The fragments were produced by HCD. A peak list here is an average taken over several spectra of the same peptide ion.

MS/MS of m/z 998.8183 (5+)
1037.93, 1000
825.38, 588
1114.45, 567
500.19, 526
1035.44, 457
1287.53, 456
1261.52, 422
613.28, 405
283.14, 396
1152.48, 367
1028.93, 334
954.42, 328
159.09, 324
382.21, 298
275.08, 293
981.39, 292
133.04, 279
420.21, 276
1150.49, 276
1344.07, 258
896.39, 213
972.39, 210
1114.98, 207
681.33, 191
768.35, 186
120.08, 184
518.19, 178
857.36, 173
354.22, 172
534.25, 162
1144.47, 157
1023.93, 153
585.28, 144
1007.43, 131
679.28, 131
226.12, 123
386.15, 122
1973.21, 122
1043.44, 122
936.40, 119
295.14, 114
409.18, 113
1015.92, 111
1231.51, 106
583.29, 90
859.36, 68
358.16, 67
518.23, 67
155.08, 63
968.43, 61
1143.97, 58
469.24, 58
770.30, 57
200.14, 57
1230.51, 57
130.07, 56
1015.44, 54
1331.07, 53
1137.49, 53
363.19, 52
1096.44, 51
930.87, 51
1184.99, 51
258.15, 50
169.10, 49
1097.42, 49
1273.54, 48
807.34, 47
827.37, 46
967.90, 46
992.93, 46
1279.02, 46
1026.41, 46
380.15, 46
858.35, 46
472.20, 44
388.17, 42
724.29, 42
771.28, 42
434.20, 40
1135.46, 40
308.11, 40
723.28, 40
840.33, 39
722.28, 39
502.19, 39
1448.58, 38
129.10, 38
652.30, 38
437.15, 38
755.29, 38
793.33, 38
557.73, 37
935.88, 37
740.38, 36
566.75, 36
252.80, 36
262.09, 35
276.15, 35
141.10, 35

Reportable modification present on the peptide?
Reportable modification: yes; carbamidomethylation on C3, carbamidomethylation on C8, carbamidomethylation on C13, carbamidomethylation on C16, carbamidomethylation on C22, carbamidomethylation on C31 and carbamidomethylation on C35.

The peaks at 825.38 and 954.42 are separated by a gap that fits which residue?
Delta = 129.04; match: glutamate (E) (residue mass 129.04).

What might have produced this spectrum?
TSC(+57.02)SSRPC(+57.02)VPPSC(+57.02)HSC(+57.02)TLPGAC(+57.02)NIPANVSNC(+57.02)NWFC(+57.02)EGSFNGSEK
Estimated probability: 0.99

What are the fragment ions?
[(120.08, "immonium F"), (129.10, "y1-18"), (133.04, "immonium C(cam)"), (141.10, "internal PA-28"), (155.08, "internal PG"), (159.09, "immonium W"), (169.10, "internal PA"), (226.12, "internal PGA"), (258.15, "y2-18"), (262.09, "internal C(+57.02)T"), (275.08, "internal C(+57.02)N"), (276.15, "y2"), (283.14, "internal PAN"), (308.11, "internal FC(+57.02)"), (363.19, "y3"), (382.21, "internal PANV"), (386.15, "internal PGAC(+57.02)"), (388.17, "internal C(+57.02)NI"), (420.21, "y4"), (437.15, "internal FC(+57.02)E"), (469.24, "internal PANVS"), (500.19, "internal PGAC(+57.02)N"), (518.23, "b9^2"), (534.25, "y5"), (557.73, "y10^2"), (566.75, "b10^2"), (583.29, "internal PANVSN"), (613.28, "internal PGAC(+57.02)NI"), (679.28, "b6"), (681.33, "y6"), (768.35, "y7"), (807.34, "b14^2"), (825.38, "y8"), (896.39, "b24^3"), (930.87, "b16^2"), (954.42, "y9"), (972.39, "b17-18^2"), (981.39, "b17^2"), (1007.43, "a9"), (1028.93, "b18-18^2"), (1035.44, "b9"), (1037.93, "b18^2"), (1096.44, "y10-18"), (1097.42, "y10-17"), (1114.45, "y10"), (1114.98, "b20^2"), (1143.97, "y20-17^2"), (1144.47, "y20-17^2 iso1"), (1150.49, "b21^2"), (1152.48, "y20^2"), (1230.51, "b22^2"), (1261.52, "y11"), (1279.02, "b23-17^2"), (1287.53, "b23^2"), (1344.07, "b24^2")]

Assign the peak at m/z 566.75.
The ion b10^2 accounts for m/z 566.75: the first 10 residues (TSCSSRPCVP), charge 2+.

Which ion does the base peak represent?
m/z 1037.93 is assigned as b18^2, that is, the first 18 residues (TSCSSRPCVPPSCHSCTL), charge 2+.